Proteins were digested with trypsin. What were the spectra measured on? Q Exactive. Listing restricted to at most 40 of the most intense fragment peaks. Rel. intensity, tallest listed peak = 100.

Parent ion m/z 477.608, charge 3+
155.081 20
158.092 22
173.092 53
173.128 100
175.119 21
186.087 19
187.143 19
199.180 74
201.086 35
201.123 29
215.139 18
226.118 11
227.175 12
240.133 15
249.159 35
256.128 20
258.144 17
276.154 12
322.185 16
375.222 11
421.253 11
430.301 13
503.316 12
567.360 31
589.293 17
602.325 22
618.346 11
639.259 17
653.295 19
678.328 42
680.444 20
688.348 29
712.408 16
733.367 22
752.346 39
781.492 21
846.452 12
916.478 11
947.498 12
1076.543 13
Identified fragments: 276.154 -> y2, 375.222 -> y3, 503.316 -> y4, 618.346 -> y5, 733.367 -> y6, 846.452 -> y7, 947.498 -> y8, 1076.543 -> y9, 227.175 -> b2, 258.144 -> y2-H2O, 199.180 -> a2
Call: LIKETLDDKVEK
Confidence: 99%
Close rivals: none
Chemical formula: C63H111N15O22
Calculated monoisotopic mass: 1429.8028 Da
Bond coverage: 9 of 11
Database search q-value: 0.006
Neutral mass: 1429.802 Da
Stretches of unproven order: E11-K12